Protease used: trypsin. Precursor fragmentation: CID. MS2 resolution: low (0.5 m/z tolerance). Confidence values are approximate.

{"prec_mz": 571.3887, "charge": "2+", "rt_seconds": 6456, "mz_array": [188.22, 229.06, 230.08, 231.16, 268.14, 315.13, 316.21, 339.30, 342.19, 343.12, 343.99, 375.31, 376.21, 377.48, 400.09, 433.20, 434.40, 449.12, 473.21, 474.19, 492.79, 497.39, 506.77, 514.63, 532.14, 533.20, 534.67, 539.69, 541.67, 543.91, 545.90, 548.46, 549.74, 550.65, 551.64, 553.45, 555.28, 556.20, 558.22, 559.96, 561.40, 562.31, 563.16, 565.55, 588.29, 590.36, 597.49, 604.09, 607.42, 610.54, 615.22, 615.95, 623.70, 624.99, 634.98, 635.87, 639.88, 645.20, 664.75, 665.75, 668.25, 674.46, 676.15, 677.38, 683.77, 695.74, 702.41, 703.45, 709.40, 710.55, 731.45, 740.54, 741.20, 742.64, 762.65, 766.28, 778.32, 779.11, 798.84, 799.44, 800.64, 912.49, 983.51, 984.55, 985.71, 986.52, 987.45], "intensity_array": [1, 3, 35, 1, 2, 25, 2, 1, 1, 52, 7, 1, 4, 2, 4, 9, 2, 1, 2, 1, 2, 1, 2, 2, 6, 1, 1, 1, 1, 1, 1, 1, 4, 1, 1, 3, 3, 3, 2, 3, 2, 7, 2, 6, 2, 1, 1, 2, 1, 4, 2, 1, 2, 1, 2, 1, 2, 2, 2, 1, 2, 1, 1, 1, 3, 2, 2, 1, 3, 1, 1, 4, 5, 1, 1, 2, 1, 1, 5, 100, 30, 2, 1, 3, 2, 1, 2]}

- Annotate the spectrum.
  y1 +K(+229.16)	376.21
y2 +G	433.20
y3 +V	532.14
y5 +GL	702.41
y6 +P	799.44
b1 +(+229.16)-I	343.12
b5	709.40
a1	315.13
p-H2O++	562.31
y3 iso1	533.20
y5 iso1	703.45
b5 iso1	710.55
y6 iso1	800.64

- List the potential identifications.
  1) (+229.16)-IPGLVGK(+229.16)	0.95

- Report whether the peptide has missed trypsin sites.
  No missed cleavages.

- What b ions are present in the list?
  b1 and b5.